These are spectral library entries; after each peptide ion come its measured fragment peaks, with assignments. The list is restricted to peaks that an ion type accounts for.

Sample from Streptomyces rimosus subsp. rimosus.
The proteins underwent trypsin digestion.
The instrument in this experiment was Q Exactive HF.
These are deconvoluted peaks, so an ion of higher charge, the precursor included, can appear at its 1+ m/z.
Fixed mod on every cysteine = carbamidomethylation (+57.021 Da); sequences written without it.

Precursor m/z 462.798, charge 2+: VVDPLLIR
mass=70.065, height=28 [Imm-P]
mass=72.081, height=100 [Imm-V]
mass=86.097, height=33 [Imm-L/I]
mass=112.086, height=3 [Imm-R-NH3]
mass=158.091, height=5 [y1-NH3]
mass=171.150, height=57 [a2]
mass=175.119, height=33 [y1]
mass=183.148, height=4 [int(PL-CO)]
mass=187.107, height=1 [int(VD-CO)]
mass=199.144, height=14 [b2]
mass=211.143, height=3 [int(PL)]
mass=213.086, height=2 [int(DP)]
mass=215.102, height=1 [int(VD)]
mass=288.202, height=2 [y2]
mass=314.169, height=4 [b3]
mass=324.226, height=3 [int(PLL)]
mass=326.171, height=3 [int(DPL)]
mass=401.284, height=4 [y3]
mass=514.364, height=4 [y4]
mass=611.425, height=90 [y5]
mass=709.417, height=1 [y6-NH3]
mass=726.452, height=29 [y6]
mass=825.507, height=2 [y7]
Est. probability: 0.99